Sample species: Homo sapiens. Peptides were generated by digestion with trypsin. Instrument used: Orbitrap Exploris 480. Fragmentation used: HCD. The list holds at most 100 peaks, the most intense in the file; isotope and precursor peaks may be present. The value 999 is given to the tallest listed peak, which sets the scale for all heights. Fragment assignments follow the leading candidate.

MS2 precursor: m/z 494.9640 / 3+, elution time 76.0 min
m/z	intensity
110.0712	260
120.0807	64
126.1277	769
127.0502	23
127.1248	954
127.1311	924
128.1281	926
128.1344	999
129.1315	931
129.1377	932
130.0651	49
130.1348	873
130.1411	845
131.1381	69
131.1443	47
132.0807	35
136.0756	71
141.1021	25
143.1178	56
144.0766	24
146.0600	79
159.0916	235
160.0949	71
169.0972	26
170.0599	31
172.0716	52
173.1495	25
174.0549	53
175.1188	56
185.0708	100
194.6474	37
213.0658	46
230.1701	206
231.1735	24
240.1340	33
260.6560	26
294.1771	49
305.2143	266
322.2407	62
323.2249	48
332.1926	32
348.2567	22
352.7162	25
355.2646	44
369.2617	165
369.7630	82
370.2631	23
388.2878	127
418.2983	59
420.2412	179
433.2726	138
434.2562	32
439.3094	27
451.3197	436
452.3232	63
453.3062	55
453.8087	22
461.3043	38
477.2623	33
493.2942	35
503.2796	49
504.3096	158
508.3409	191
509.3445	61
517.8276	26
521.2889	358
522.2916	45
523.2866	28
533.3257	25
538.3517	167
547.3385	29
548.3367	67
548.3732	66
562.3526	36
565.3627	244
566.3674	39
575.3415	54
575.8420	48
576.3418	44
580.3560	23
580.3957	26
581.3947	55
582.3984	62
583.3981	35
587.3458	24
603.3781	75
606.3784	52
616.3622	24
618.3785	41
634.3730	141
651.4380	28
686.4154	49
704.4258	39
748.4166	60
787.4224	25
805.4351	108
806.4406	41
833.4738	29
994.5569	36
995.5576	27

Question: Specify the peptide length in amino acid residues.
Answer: The peptide is 8 residues long.

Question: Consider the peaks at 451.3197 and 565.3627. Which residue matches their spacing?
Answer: The spacing of 114.0430 matches asparagine (N), whose residue mass is 114.0429.

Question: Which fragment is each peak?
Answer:
- y1 +K(tmtpro), 451.32
- y2 +N, 565.36
- b1 +(tmtpro)-D, 420.24
- b2 +T, 521.29
- b3 +I, 634.37
- b4 +N, 748.42
- b5 +G, 805.44
- y2-NH3, 548.34
- b2-H2O, 503.28
- b3-H2O, 616.36
- b5-H2O, 787.42
- a2, 493.29
- a3, 606.38
- intact tag, 305.21
- reporter, 126.13
- reporter, 127.12
- reporter, 127.13
- reporter, 128.13
- reporter, 128.13
- reporter, 129.13
- reporter, 129.14
- reporter, 130.13
- reporter, 130.14
- reporter, 131.14
- reporter, 131.14
- y1 isotope, 452.32
- b2 isotope, 522.29
- y2 isotope, 566.37
- b5 isotope, 806.44

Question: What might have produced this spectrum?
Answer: (tmtpro)-DTINGLNK(tmtpro) (99%)

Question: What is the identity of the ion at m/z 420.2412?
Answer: At m/z 420.2412 the ion is b1, which denotes the first residue (D), charge 1+.

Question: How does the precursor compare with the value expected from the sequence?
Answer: Error +0.2 ppm vs. calculated m/z 494.9639.